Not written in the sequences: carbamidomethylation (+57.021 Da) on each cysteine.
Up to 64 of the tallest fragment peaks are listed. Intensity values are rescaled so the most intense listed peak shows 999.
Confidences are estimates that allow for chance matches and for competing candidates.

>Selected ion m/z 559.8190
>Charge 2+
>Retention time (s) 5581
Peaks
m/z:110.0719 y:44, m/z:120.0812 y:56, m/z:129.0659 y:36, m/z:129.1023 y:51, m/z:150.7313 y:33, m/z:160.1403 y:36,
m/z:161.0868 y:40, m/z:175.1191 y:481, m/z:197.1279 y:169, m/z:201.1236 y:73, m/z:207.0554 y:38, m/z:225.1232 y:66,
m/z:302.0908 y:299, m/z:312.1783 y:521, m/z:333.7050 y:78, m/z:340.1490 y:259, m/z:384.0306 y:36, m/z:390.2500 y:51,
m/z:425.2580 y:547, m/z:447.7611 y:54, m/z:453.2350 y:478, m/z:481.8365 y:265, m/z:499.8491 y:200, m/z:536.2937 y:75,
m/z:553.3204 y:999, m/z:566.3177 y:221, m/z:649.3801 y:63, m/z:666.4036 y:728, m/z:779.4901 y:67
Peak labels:
y1 +R: 175.12
y2 +H: 312.18
y3 +L: 425.26
y4 +Q: 553.32
y5 +L: 666.40
y5++: 333.71
y6 +L: 779.49
y6++: 390.25
y7++ +D: 447.76
b2 +[Gln->pyro-Glu]-QI: 225.12
b3 +D: 340.15
b4 +L: 453.24
b5 +L: 566.32
y4-NH3: 536.29
y5-NH3: 649.38
a2: 197.13
H immonium: 110.07
Matches:
1. [Gln->pyro-Glu]-QIDLLQLHR - 99%
Molecular formula: C50H83N15O14
Calculated mass: 1117.6244 Da
Matched intensity: 81%
Backbone bonds with an ion: 7 of 8
Precursor neutral mass: 1117.623 Da

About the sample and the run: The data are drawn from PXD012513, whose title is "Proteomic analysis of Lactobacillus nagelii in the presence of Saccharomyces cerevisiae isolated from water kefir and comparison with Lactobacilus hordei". Sample details: organism: Liquorilactobacillus hordei; strain: TMW 1.1822; material: whole culture cells; treatment: none (single culture); time: 10 hour; medium: water kefir medium. The protease used was trypsin. Acquisition: HCD on Q Exactive HF.